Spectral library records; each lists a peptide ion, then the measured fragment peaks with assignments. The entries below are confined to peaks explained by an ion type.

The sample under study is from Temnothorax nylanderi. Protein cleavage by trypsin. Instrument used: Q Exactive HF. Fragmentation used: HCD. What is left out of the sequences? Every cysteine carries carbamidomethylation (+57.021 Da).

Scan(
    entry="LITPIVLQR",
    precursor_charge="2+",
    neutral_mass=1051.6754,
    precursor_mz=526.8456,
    ions=[(171.11, 7, "internal-TP-28"), (175.12, 19, "y1"), (183.15, 31, "internal-PI-28"), (199.11, 8, "internal-TP"), (199.18, 100, "a2"), (211.14, 23, "internal-PI"), (215.14, 11, "internal-IT"), (227.18, 48, "b2"), (328.22, 8, "b3"), (363.24, 34, "y6^2+"), (404.76, 8, "y7-18^2+"), (413.76, 8, "y7^2+"), (416.26, 19, "y3"), (515.33, 47, "y4"), (628.41, 29, "y5"), (725.47, 98, "y6"), (826.51, 61, "y7")]
)
P(correct): 99%

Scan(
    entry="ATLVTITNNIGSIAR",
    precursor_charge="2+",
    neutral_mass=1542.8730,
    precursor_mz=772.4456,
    ions=[(173.09, 9, "b2"), (175.12, 25, "y1"), (185.17, 12, "internal-LV-28"), (201.12, 14, "internal-VT"), (213.16, 10, "internal-LV"), (246.16, 10, "y2"), (268.17, 76, "b3-18"), (286.18, 17, "b3"), (468.28, 11, "b5-18"), (503.29, 20, "y5"), (616.38, 14, "y6"), (844.46, 24, "y8"), (927.50, 11, "y9-18"), (945.51, 86, "y9"), (1058.59, 34, "y10"), (1159.65, 100, "y11"), (1258.72, 18, "y12")]
)
P(correct): 99%

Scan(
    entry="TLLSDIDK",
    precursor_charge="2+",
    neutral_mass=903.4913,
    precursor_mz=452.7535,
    ions=[(129.10, 11, "y1-18"), (130.09, 5, "y1-17"), (147.11, 13, "y1"), (173.13, 4, "internal-LS-28"), (187.14, 100, "a2"), (201.12, 7, "internal-LS"), (215.14, 19, "b2"), (229.12, 4, "internal-DI"), (262.14, 22, "y2"), (298.14, 4, "internal-LSD-18"), (316.15, 15, "internal-LSD"), (375.22, 6, "y3"), (490.25, 6, "y4"), (577.28, 14, "y5"), (690.37, 34, "y6")]
)
P(correct): 99%

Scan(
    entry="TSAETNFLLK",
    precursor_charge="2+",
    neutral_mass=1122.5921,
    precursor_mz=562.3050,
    ions=[(120.08, 56, "F immonium"), (129.10, 47, "y1-18"), (130.09, 39, "y1-17"), (147.11, 46, "y1"), (161.09, 100, "a2"), (171.08, 76, "b2-18"), (189.09, 65, "b2"), (242.11, 32, "b3-18"), (260.20, 24, "y2"), (735.44, 52, "y6"), (864.49, 50, "y7"), (935.52, 56, "y8")]
)
P(correct): 99%